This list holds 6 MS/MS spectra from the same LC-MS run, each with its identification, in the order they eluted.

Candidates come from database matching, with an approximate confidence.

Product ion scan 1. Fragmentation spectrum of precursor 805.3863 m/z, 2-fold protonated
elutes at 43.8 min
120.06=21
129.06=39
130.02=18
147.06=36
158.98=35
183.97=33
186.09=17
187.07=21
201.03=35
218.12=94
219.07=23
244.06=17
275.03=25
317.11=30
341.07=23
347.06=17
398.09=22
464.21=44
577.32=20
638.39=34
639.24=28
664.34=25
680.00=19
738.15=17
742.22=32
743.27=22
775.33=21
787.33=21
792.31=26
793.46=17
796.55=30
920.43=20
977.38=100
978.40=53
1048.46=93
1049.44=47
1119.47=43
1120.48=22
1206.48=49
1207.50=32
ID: GC(cam)GESAAGQQSLFVAK (very strong)
Calculated mass: 1608.7566 Da
Order not fixed by the main ion series: G1-G3
Fragment matches:
120.06=21 F immonium
129.06=39 y1-H2O
130.02=18 ?
147.06=36 y1
158.98=35 ?
183.97=33 ?
186.09=17 ?
187.07=21 ?
201.03=35 y2-NH3
218.12=94 y2
219.07=23 ?
244.06=17 ?
275.03=25 b3
317.11=30 y3
341.07=23 ?
347.06=17 ?
398.09=22 ?
464.21=44 y4
577.32=20 y5
638.39=34 ?
639.24=28 ?
664.34=25 y6
680.00=19 ?
738.15=17 ?
742.22=32 ?
743.27=22 ?
775.33=21 y7-NH3
787.33=21 ?
792.31=26 y7
793.46=17 y7 isotope
796.55=30 precursor-H2O(2+)
920.43=20 y8
977.38=100 y9
978.40=53 y9 isotope
1048.46=93 y10
1049.44=47 y10 isotope
1119.47=43 y11
1120.48=22 y11 isotope
1206.48=49 y12
1207.50=32 y12 isotope

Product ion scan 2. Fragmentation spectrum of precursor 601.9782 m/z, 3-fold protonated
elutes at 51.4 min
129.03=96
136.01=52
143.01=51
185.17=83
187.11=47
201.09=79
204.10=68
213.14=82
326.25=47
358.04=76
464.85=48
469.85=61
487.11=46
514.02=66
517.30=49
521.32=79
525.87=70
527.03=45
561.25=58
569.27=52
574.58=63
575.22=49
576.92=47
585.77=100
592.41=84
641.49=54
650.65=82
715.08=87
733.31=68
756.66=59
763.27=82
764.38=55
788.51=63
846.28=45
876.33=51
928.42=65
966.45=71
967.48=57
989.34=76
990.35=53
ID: EVM(ox)EEELTSLRPAVGK (strong)
Calculated mass: 1802.9084 Da
Order not fixed by the main ion series: E1-V2, T8-V14, G15-K16
Fragment matches:
129.03=96 y1-H2O
136.01=52 ?
143.01=51 ?
185.17=83 ?
187.11=47 ?
201.09=79 a2
204.10=68 y2
213.14=82 ?
326.25=47 ?
358.04=76 ?
464.85=48 y9(2+)
469.85=61 ?
487.11=46 ?
514.02=66 ?
517.30=49 ?
521.32=79 y10(2+)
525.87=70 ?
527.03=45 ?
561.25=58 ?
569.27=52 ?
574.58=63 ?
575.22=49 ?
576.92=47 ?
585.77=100 y11(2+)
592.41=84 ?
641.49=54 ?
650.65=82 y12(2+)
715.08=87 y13(2+)
733.31=68 ?
756.66=59 ?
763.27=82 b6
764.38=55 ?
788.51=63 y14(2+)
846.28=45 ?
876.33=51 b7
928.42=65 y9
966.45=71 ?
967.48=57 ?
989.34=76 ?
990.35=53 ?

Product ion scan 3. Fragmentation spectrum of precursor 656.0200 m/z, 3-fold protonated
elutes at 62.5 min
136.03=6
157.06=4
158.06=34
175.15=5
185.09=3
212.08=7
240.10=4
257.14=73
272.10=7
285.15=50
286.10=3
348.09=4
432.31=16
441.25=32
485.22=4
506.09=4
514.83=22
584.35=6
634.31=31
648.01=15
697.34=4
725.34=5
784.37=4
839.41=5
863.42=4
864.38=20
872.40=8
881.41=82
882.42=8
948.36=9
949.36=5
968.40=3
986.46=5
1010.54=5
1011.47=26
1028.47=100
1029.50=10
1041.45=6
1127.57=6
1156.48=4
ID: ALYLIATNGTPELAHPER (strong)
Calculated mass: 1965.0320 Da
Order not fixed by the main ion series: A1-L2, L4-A6, T7-E17
Fragment matches:
136.03=6 Y immonium
157.06=4 ?
158.06=34 y1-NH3
175.15=5 y1
185.09=3 b2
212.08=7 ?
240.10=4 ?
257.14=73 ?
272.10=7 ?
285.15=50 ?
286.10=3 ?
348.09=4 b3
432.31=16 ?
441.25=32 y12(3+)
485.22=4 ?
506.09=4 ?
514.83=22 ?
584.35=6 ?
634.31=31 ?
648.01=15 ?
697.34=4 ?
725.34=5 ?
784.37=4 ?
839.41=5 ?
863.42=4 ?
864.38=20 ?
872.40=8 ?
881.41=82 ?
882.42=8 ?
948.36=9 y8 or y17(2+)
949.36=5 ?
968.40=3 ?
986.46=5 ?
1010.54=5 ?
1011.47=26 ?
1028.47=100 ?
1029.50=10 ?
1041.45=6 ?
1127.57=6 ?
1156.48=4 ?

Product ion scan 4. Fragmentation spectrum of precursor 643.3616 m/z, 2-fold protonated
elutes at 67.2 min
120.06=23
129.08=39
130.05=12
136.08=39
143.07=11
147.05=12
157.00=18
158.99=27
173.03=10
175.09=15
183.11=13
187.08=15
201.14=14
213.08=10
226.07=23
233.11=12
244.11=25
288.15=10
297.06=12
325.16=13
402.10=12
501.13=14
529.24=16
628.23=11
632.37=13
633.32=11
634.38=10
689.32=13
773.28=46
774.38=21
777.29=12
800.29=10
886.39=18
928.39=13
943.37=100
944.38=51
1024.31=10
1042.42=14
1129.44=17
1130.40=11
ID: GVSVGIEDLQLR (very strong)
Calculated mass: 1284.7038 Da
Order not fixed by the main ion series: G1-V2, E7-D8, L9-Q10
Fragment matches:
120.06=23 ?
129.08=39 a2
130.05=12 ?
136.08=39 ?
143.07=11 ?
147.05=12 ?
157.00=18 b2
158.99=27 ?
173.03=10 ?
175.09=15 y1
183.11=13 ?
187.08=15 ?
201.14=14 ?
213.08=10 ?
226.07=23 b3-H2O
233.11=12 ?
244.11=25 b3
288.15=10 y2
297.06=12 ?
325.16=13 b4-H2O
402.10=12 ?
501.13=14 ?
529.24=16 y4
628.23=11 ?
632.37=13 ?
633.32=11 ?
634.38=10 ?
689.32=13 ?
773.28=46 y6
774.38=21 y6 isotope
777.29=12 ?
800.29=10 ?
886.39=18 y7
928.39=13 ?
943.37=100 y8
944.38=51 y8 isotope
1024.31=10 ?
1042.42=14 y9
1129.44=17 y10
1130.40=11 y10 isotope

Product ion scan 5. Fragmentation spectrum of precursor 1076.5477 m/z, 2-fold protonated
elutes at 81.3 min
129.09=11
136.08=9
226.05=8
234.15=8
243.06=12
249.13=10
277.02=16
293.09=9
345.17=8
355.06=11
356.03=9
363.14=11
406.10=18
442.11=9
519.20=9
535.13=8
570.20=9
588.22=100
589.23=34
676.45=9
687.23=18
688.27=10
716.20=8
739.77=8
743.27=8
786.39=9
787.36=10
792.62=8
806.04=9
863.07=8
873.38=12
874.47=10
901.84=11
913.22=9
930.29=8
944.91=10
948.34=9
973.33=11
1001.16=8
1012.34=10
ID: LYELELEFNQSVVPQESK (very strong)
Calculated mass: 2151.0736 Da
Order not fixed by the main ion series: L1-Y2, E5-Q10, P14-Q15, S17-K18
Fragment matches:
129.09=11 y1-H2O
136.08=9 Y immonium
226.05=8 ?
234.15=8 y2
243.06=12 ?
249.13=10 a2
277.02=16 b2
293.09=9 ?
345.17=8 y3-H2O
355.06=11 ?
356.03=9 ?
363.14=11 y3
406.10=18 b3
442.11=9 ?
519.20=9 b4
535.13=8 ?
570.20=9 y5-H2O
588.22=100 y5
589.23=34 y5 isotope
676.45=9 ?
687.23=18 y6
688.27=10 y6 isotope
716.20=8 ?
739.77=8 ?
743.27=8 b6-H2O
786.39=9 y7
787.36=10 ?
792.62=8 ?
806.04=9 ?
863.07=8 ?
873.38=12 y8
874.47=10 ?
901.84=11 ?
913.22=9 ?
930.29=8 ?
944.91=10 ?
948.34=9 ?
973.33=11 ?
1001.16=8 ?
1012.34=10 ?

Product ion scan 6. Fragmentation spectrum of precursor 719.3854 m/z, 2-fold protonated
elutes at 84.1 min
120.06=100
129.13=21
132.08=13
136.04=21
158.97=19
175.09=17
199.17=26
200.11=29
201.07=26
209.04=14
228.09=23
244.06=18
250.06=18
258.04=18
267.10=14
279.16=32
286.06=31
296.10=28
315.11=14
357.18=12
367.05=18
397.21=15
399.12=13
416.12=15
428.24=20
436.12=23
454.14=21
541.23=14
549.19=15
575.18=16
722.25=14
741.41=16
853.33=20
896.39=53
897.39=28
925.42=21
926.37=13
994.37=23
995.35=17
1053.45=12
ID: EPSASLADKLFFL (strong)
Calculated mass: 1436.7551 Da
Order not fixed by the main ion series: E1-A4, S5-L6, A7-F11
Fragment matches:
120.06=100 F immonium
129.13=21 ?
132.08=13 y1
136.04=21 ?
158.97=19 ?
175.09=17 ?
199.17=26 a2
200.11=29 ?
201.07=26 ?
209.04=14 b2-H2O
228.09=23 ?
244.06=18 ?
250.06=18 ?
258.04=18 ?
267.10=14 ?
279.16=32 y2
286.06=31 a3
296.10=28 b3-H2O
315.11=14 ?
357.18=12 a4
367.05=18 b4-H2O
397.21=15 ?
399.12=13 ?
416.12=15 ?
428.24=20 ?
436.12=23 ?
454.14=21 b5-H2O
541.23=14 ?
549.19=15 ?
575.18=16 ?
722.25=14 ?
741.41=16 ?
853.33=20 y7
896.39=53 ?
897.39=28 ?
925.42=21 ?
926.37=13 ?
994.37=23 ?
995.35=17 ?
1053.45=12 y9

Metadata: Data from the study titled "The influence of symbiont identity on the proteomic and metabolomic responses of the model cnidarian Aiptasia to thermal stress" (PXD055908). The sample comes from Exaiptasia diaphana. Sample details: material: host tissue fraction (symbionts removed). Protein cleavage by trypsin. The peptide ions were fragmented by HCD; the mass spectrometer was Orbitrap Fusion Lumos. Expect fragment mass errors of up to 0.5 m/z.